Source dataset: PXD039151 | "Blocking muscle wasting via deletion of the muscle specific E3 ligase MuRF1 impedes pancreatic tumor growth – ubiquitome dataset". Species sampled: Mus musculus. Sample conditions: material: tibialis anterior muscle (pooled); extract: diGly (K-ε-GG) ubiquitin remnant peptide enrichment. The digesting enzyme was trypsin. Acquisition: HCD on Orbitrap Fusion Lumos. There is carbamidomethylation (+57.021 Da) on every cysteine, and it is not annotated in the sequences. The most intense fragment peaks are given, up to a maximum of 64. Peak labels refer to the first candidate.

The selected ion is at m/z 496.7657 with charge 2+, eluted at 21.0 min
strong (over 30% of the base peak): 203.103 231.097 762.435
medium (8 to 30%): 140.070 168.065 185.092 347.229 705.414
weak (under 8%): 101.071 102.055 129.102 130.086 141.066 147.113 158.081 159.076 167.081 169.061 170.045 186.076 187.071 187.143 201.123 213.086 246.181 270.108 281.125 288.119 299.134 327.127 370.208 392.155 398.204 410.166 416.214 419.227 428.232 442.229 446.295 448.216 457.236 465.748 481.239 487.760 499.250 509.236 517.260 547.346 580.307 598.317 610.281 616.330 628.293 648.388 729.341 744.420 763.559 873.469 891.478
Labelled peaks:
147.113: y1
246.181: y2
347.229: y3
446.295: y4
547.346: y5
648.388: y6
705.414: y7
762.435: y8
891.478: y9
231.097: b2
288.119: b3
129.102: y1-H2O
130.086: y1-NH3
744.420: y8-H2O
873.469: y9-H2O
213.086: b2-H2O
270.108: b3-H2O
327.127: b4-H2O
628.293: b7-H2O
729.341: b8-H2O
203.103: a2
487.760: precursor-H2O 2+
141.066: int(GT-H2O)
159.076: int(GT)
169.061: int(EG-H2O)
187.071: int(EG)
201.123: int(TV)
102.055: immonium E
Match: TEGGTTVTVK
Probability correct: 0.99
Competing matches: none found
Formula: C41H73N11O17
Calculated monoisotopic mass: 991.5186 Da
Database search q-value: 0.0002
Protein: Myosin-1 (Myh1, Q5SX40)
Location: 64-73
Species: Mus musculus
Neutral mass: 991.517 Da
Stretches of unproven order: none